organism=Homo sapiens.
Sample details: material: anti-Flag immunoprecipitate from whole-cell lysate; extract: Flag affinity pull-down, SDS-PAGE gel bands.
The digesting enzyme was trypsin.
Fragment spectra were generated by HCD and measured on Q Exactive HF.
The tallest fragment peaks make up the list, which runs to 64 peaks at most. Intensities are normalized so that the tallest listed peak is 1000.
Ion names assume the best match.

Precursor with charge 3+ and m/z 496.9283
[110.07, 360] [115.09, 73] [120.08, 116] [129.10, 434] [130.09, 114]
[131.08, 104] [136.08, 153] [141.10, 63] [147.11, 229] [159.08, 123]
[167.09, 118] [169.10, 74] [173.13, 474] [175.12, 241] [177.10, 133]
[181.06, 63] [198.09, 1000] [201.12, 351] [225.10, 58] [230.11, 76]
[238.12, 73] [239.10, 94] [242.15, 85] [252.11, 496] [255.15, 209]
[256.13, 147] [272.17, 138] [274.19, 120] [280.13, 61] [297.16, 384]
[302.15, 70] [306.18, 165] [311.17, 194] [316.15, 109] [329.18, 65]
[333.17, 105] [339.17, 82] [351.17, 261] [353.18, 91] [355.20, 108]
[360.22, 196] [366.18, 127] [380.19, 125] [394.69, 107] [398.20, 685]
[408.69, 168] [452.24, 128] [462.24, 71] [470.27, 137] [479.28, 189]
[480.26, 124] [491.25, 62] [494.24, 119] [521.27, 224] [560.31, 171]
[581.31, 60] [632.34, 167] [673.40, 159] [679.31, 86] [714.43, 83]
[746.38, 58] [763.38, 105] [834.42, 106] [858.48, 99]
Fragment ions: 175.12 = y1, 560.31 = y5, 673.40 = y6, 858.48 = y8, 494.24 = b4, 316.15 = b5²⁺, 408.69 = b7²⁺, 167.09 = a1, 491.25 = parent-NH3³⁺, 110.07 = immonium H
Proposed sequence: [Carbamidomethyl]-HLADHGQLSGIQR (0.25)